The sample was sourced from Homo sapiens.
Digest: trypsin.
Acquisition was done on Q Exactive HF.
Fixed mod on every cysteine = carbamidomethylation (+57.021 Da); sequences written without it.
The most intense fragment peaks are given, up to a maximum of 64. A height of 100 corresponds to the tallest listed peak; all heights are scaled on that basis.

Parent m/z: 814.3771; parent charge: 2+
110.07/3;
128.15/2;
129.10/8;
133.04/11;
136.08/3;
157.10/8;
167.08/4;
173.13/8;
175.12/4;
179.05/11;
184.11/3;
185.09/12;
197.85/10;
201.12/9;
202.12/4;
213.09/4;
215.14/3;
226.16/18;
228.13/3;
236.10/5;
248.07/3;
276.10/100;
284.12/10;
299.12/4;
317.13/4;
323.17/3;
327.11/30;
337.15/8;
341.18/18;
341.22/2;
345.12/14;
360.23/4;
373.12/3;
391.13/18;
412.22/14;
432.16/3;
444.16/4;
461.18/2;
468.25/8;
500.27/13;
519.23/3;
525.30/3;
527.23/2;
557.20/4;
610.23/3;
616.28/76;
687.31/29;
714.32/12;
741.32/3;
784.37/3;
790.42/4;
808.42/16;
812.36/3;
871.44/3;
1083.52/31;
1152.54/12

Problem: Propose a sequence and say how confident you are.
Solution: LSPSCPDALAPKDPC
P(correct): 99%

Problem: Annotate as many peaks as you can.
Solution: 133.04: imm. C(cam), 157.10: int SP-CO, 167.08: int SP-H2O, 173.13: a2, 179.05: y1, 185.09: int SP, 201.12: b2, 213.09: int PD, 226.16: int PK, 248.07: int SC, 276.10: y2, 284.12: int PDA, 327.11: int PSC-H2O, 341.18: int PKD, 345.12: int PSC, 373.12: y3-H2O, 391.13: y3, 412.22: int APKD, 432.16: int SPSC, 444.16: int CPDA, 468.25: int PDALA, 519.23: y4, 527.23: b5-H2O, 557.20: int PSCPD, 616.28: y5, 687.31: y6, 714.32: y13^2+, 871.44: y8, 1083.52: y10

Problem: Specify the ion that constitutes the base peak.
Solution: m/z 276.10 is labelled y2, which refers to the last 2 residues (PC), charge 1+.

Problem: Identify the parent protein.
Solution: Mucin-5AC (MUC5AC, P98088), residues 1067 to 1081 (not unique: other genes encoding it, 1).

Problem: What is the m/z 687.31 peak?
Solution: The annotation at m/z 687.31 is y6, which stands for the last 6 residues (APKDPC), charge 1+.